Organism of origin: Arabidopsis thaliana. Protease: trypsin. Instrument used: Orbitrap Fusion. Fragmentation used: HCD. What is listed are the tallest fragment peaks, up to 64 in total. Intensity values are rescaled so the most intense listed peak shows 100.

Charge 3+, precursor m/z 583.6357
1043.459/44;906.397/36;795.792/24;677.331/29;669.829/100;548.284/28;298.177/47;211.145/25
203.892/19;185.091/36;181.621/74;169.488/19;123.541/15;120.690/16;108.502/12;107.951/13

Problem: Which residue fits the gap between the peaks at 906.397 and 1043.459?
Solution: Observed 137.062, residue mass 137.059, matched to histidine (H).

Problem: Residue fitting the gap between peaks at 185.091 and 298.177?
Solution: It works out to 113.086, which fits leucine or isoleucine (L/I) (residue mass 113.084).

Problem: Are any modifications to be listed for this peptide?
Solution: None.

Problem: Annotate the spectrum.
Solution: y4 = 548.284 | y5 = 677.331 | y7 = 906.397 | y8 = 1043.459 | y11++ = 669.829 | b2 = 185.091 | b3 = 298.177 | PL internal = 211.145

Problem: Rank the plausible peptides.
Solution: SPLLPVVHNDEPFER (99%)

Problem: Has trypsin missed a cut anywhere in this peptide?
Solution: There are none.

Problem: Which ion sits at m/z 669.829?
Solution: The ion y11++ accounts for m/z 669.829: the last 11 residues (PVVHNDEPFER), charge 2+.